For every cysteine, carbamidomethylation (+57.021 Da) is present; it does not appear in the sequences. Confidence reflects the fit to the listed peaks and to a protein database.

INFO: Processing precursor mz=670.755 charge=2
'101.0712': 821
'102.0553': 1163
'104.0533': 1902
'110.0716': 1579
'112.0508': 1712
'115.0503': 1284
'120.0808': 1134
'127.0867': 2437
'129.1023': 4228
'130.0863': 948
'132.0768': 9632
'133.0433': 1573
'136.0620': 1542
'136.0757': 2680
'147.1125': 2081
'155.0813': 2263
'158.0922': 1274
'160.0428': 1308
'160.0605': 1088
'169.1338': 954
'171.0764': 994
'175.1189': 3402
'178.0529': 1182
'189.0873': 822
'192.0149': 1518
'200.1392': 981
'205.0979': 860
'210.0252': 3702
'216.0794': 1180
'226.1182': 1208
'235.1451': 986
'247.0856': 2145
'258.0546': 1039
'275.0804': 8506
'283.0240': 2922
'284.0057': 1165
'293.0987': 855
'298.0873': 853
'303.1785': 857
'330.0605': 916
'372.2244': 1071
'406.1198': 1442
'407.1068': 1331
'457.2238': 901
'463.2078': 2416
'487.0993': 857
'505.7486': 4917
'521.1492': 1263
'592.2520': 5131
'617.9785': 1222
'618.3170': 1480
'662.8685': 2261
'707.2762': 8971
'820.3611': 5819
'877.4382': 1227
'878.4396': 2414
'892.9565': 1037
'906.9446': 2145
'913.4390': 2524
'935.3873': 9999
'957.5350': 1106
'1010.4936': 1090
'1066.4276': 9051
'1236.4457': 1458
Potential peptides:
* NCMDIDECQR (prob. 0.99)
Modifications: only the fixed ones
Molecular formula: C49H81N17O21S3
Matched intensity: 46%
Source protein: Fibrillin-1 (FBN1, P35555)
Measured neutral mass: 1339.495 Da
Order taken from the database: N1-C2
Identified fragments:
- imm. Q, 101.07
- imm. E, 102.06
- imm. M, 104.05
- imm. C(cam), 133.04
- y1-17, 158.09
- y1, 175.12
- a2, 247.09
- b2-17, 258.05
- b2, 275.08
- y2, 303.18
- b3, 406.12
- internal CMD, 407.11
- y3, 463.21
- b4, 521.15
- y4, 592.25
- y5, 707.28
- y6, 820.36
- y7, 935.39
- y8, 1066.43

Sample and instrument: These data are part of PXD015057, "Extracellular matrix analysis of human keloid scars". The biological material was derived from Homo sapiens. Sample details: material: dermis (de-epithelialized skin); extract: 0.5 M sodium chloride (loosely bound ECM fraction). Peptides were produced with trypsin as the protease. Acquisition was done on Q Exactive.